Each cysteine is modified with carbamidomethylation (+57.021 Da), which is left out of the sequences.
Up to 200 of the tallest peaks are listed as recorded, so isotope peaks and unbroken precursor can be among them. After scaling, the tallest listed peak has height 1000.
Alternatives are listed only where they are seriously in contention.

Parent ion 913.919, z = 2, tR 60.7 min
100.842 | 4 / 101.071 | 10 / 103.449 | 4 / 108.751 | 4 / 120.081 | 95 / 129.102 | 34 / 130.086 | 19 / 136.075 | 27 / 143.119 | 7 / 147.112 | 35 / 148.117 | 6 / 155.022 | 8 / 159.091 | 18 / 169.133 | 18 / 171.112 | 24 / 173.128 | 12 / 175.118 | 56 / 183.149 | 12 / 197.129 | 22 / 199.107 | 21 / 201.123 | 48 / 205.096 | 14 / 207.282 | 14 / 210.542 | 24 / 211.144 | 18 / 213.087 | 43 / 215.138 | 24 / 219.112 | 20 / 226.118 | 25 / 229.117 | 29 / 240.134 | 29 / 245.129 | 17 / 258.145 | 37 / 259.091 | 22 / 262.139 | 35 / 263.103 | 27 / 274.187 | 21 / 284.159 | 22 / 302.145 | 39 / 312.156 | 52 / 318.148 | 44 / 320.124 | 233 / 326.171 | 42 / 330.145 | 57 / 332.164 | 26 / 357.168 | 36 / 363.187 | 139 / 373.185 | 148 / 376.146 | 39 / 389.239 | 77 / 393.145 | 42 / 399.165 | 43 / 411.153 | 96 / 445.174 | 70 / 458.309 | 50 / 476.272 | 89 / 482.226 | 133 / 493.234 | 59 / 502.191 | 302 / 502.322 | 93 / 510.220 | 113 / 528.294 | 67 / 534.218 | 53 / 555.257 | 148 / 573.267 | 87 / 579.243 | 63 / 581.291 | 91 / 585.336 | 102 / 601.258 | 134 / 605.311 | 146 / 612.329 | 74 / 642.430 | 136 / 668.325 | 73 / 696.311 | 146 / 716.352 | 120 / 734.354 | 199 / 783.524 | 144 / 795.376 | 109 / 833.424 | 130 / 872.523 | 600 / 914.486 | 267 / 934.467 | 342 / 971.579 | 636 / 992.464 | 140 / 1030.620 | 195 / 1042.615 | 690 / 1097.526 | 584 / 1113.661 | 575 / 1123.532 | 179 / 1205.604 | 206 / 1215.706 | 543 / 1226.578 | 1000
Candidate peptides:
#1 [-17.0265]-QAFDGVEYTVEELTDK 99%
Modified residues: cyclisation to pyroglutamate on the N-terminus; Theoretical neutral mass: 1825.8258 Da; Cleavages seen: 13 of 15; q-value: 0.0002; Source protein: aspartate-semialdehyde dehydrogenase (PPAR00522_LOCUS15410, A0A7S0V6D5); Protein positions: 75-90; Observed mass: 1825.823 Da; Residues whose order the peaks leave open: Q1-F3
Assigned peaks: 101.071: immonium Q | 120.081: immonium F | 129.102: y1-18 | 130.086: y1-17 | 136.075: immonium Y | 147.112: y1 | 148.117: y1+i | 262.139: y2 | 302.145: a3 | 320.124: int FDG | 330.145: b3 | 363.187: y3 | 445.174: b4 | 476.272: y4 | 502.191: b5 | 573.267: a6 | 601.258: b6 | 605.311: y5 | 716.352: y6-18 | 734.354: y6 | 833.424: y7 | 934.467: y8 | 1097.526: y9 | 1226.578: y10
Another precursor seems to contribute: VAM[+15.9949]LSYSTLGSGAGPDVAAVTEAIAIVR, charge 3, m/z 912.48; its peaks: 171.112: b2 | 175.118: y1 | 274.187: y2 | 318.148: b3 | 458.309: y4 | 642.430: y6 | 872.523: y8 | 971.579: y9 | 1113.661: y11

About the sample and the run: This one is from Polytomella sp. SAG 198.80. Sample details: strain: SAG 198.80; material: cells; medium: HAP medium with acetate (1 gC/L); time: exponential growth phase. The proteins were cleaved with trypsin. Instrument of acquisition: Q Exactive HF.